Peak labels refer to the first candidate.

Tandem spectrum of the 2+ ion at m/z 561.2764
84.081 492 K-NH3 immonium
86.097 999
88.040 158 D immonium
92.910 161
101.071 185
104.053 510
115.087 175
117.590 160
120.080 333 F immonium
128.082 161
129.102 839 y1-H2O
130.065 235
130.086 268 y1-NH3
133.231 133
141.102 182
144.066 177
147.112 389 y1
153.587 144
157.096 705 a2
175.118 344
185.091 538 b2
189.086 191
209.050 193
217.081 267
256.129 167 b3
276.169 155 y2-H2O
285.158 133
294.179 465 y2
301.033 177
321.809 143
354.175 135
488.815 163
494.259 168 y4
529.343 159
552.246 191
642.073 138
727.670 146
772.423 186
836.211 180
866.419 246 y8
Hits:
- SPASDAVAEFK, probability 99%
Mods: none
Elemental formula: C49H76N12O18
Monoisotopic mass: 1120.5401 Da
Intensity explained: 45%
Cleavages seen: 5 of 10
From protein: 4-alpha-glucanotransferase (malQ, A0A0K2G9G5)
Location: 382-392
Protein's organism: Nitrospira moscoviensis
Measured neutral mass: 1120.538 Da
Order taken from the database: S1-P2, S4-V7, A8-E9

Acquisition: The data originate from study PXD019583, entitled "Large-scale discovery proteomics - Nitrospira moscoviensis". Sample species: Nitrospira moscoviensis. The sample: run type: fraction series; strain: M-1; genome: NZ_CP011801.1; material: cells; medium: NOB mineral salts medium with nitrite; setting: membrane bioreactor, steady state; extract: soluble protein fraction, high pH reversed-phase fractionated; fraction: high pH fraction 2. The enzyme used for digestion was trypsin. Mass spectrometer: Q Exactive.